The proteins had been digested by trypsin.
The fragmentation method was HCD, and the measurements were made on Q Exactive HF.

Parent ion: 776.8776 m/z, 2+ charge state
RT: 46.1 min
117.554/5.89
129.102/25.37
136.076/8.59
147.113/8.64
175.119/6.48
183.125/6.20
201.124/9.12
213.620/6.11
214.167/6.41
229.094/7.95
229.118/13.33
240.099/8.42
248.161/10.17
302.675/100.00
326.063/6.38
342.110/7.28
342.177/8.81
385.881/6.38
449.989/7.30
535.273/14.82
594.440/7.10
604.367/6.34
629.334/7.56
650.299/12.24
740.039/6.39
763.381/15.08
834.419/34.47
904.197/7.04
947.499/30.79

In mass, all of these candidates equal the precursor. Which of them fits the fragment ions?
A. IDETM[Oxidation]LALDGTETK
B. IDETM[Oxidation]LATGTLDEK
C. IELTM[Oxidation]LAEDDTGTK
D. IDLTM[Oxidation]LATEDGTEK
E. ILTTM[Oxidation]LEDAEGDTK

A

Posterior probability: 0.99
Annotation:
147.113  y1 +K
248.161  y2 +T
535.273  y5 +GTE
650.299  y6 +D
763.381  y7 +L
834.419  y8 +A
947.499  y9 +L
229.118  b2 +ID
129.102  y1-H2O
201.124  a2